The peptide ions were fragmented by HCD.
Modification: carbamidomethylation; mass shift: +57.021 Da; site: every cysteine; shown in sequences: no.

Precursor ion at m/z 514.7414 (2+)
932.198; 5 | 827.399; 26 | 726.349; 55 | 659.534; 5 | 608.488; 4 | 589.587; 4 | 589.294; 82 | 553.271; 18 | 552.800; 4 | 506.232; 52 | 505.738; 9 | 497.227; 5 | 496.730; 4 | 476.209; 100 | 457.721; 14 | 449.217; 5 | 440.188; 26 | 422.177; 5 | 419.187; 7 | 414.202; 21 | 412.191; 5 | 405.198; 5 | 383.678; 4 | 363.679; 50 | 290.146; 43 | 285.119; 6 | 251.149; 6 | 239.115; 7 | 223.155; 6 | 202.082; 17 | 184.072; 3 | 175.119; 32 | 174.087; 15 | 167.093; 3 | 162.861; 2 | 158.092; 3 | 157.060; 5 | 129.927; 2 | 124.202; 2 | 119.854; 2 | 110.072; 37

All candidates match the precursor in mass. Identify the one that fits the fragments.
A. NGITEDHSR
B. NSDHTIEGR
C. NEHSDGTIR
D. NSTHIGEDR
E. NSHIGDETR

D; NSTHIGEDR. Number of matched b and y ions: 2 for A, 5 for B, 2 for C, 13 for D and 5 for E.

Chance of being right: 99%
Ion assignments:
175.119,y1
290.146,y2
419.187,y3
476.209,y4
589.294,y5
726.349,y6
363.679,y6++
827.399,y7
414.202,y7++
457.721,y8++
202.082,b2
440.188,b4
553.271,b5
158.092,y1-NH3
405.198,y7-H2O++
184.072,b2-H2O
285.119,b3-H2O
422.177,b4-H2O
174.087,a2
412.191,a4
505.738,p-H2O++
506.232,p-NH3++
223.155,internal-HI-CO
239.115,internal-TH
251.149,internal-HI
110.072,Imm-H